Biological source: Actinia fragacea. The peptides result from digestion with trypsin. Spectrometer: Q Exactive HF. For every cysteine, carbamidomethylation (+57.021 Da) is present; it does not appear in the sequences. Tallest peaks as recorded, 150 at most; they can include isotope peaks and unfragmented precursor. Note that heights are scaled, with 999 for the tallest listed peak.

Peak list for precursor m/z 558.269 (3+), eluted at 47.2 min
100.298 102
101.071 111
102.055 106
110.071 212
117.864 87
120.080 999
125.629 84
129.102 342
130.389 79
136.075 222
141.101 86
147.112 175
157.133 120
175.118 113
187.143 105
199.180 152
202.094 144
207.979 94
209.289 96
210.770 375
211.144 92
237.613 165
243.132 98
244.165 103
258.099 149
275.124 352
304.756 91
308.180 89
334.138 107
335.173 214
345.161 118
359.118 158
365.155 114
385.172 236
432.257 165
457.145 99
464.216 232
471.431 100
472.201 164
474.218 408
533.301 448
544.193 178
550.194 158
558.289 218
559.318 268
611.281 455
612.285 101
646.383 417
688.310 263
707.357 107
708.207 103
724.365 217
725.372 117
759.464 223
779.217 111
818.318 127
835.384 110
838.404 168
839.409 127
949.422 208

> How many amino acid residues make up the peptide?
Number of residues: 14.

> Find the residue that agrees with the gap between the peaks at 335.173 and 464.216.
A residue mass of 129.043, that of glutamate (E), matches the observed gap of 129.043.

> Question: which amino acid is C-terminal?
K, lysine.

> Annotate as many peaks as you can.
y(1) (147.112), y(3) (335.173), y(4) (464.216), y(5) (611.281), y(6) (724.365), y(7) (838.404), b(2) (275.124), b(3)++ (202.094), b(4) (474.218), b(4)++ (237.613), b(6) (688.310), b(7) (835.384), b(8) (949.422), y(1)-H2O (129.102), b(3)-H2O (385.172), int. FEG (334.138), imm Q (101.071), imm E (102.055), imm H (110.071), imm F (120.080), y(5) isotope (612.285), y(6) isotope (725.372), y(7) isotope (839.409)

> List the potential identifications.
HHQAVDFNIFEGMK
How sure: confident

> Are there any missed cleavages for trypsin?
No missed sites.